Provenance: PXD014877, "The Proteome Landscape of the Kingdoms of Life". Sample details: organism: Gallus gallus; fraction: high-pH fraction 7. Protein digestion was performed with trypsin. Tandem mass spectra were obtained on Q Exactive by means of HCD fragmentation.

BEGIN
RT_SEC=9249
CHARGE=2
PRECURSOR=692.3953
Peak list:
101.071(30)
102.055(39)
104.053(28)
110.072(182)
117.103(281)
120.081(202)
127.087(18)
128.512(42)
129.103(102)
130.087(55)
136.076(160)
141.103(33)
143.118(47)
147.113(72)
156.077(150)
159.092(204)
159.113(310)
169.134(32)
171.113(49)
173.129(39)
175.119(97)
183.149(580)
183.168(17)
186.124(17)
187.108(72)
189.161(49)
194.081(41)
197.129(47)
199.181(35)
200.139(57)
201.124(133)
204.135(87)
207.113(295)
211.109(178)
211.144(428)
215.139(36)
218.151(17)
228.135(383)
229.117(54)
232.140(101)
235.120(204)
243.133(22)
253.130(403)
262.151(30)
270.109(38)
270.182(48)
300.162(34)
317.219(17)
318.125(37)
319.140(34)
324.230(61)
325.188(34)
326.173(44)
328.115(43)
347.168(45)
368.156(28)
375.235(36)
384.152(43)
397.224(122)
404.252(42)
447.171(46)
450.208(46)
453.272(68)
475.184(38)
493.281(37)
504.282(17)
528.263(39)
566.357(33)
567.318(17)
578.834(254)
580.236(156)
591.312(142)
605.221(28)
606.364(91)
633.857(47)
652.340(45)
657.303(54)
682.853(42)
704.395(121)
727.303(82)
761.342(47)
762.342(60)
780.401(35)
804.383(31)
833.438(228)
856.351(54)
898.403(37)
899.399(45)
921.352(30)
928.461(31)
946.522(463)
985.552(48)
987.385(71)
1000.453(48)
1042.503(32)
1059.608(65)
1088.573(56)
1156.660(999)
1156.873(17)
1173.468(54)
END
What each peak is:
Imm-Q	101.07
Imm-E	102.06
y1	175.12
a2	200.14
b2-NH3	211.11
b2	228.14
y2	262.15
int. PIL	324.23
b3	325.19
y3	375.24
int. PILE	453.27
y4	504.28
int. PILEL	566.36
y10++	578.83
y5	591.31
y11-H2O++	633.86
y6	704.40
y7	833.44
y8	946.52
y9	1059.61
y10	1156.66
Proposed peptide: VQPILELSELSR [0.99]
Formula: C61H106N16O20
Theoretical neutral mass: 1382.7769 Da
Bonds covered: 10 of 11
Measured neutral mass: 1382.776 Da